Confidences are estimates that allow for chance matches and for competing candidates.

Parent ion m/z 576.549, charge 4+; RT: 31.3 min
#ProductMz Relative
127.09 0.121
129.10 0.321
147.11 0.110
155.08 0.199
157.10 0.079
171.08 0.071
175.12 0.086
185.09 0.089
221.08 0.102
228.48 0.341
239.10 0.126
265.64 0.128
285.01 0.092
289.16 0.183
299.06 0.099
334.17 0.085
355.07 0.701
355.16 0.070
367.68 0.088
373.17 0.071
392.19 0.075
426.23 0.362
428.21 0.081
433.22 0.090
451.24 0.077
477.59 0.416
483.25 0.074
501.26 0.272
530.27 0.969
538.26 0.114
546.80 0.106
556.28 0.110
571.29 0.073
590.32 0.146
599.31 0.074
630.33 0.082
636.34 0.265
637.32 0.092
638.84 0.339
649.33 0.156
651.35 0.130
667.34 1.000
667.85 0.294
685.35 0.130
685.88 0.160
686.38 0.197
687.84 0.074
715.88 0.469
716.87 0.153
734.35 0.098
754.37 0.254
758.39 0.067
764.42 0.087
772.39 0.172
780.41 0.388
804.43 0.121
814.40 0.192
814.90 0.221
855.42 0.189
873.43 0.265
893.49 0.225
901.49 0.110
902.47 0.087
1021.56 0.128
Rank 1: KPSSTPSSTPGPSAQIIHPSNGR
Match confidence: 99%
Chemical formula: C97H159N31O34; Backbone bonds with an ion: 15 of 22; Protein match: Lysine-specific demethylase 4D (KDM4D, Q6B0I6); Location: 428-450; Taxon: Homo sapiens; Order taken from the database: K1-S3, S4-T5, P6-S7, P10-G11, S20-G22
Fragment assignments:
| m/z | ion |
|---|---|
| 667.34 | y6 |
| 530.27 | y5 |
| 715.88 | y14²⁺ |
| 477.59 | y14³⁺ |
| 780.41 | y7 |
| 426.23 | y12³⁺ |
| 638.84 | y12²⁺ |
| 501.26 | b5 |
| 873.43 | b9 |
| 754.37 | b8-H2O |
| 893.49 | y8 |
| 155.08 | internal-PG |
| 855.42 | b9-H2O |
| 772.39 | b8 |
| 590.32 | y11²⁺ |
| 685.35 | b7 |
| 265.64 | y5²⁺ |
| 1021.56 | y9 |
| 127.09 | internal-PG-CO |
| 538.26 | internal-PGPSAQ |
| 546.80 | y10²⁺ |
| 433.22 | y4 |
| 185.09 | internal-PS |
| 175.12 | y1 |
| 334.17 | y6²⁺ |
| 630.33 | y12-NH3²⁺ |
| 428.21 | b9-H2O²⁺ |
| 157.10 | b3²⁺ |
| 483.25 | b5-H2O |
| 373.17 | internal-PSST |

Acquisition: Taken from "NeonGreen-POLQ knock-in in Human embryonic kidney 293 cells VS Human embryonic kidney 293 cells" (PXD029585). Material from Homo sapiens was analysed. The protease used was trypsin. Spectra from Orbitrap Exploris 480, fragmentation method HCD.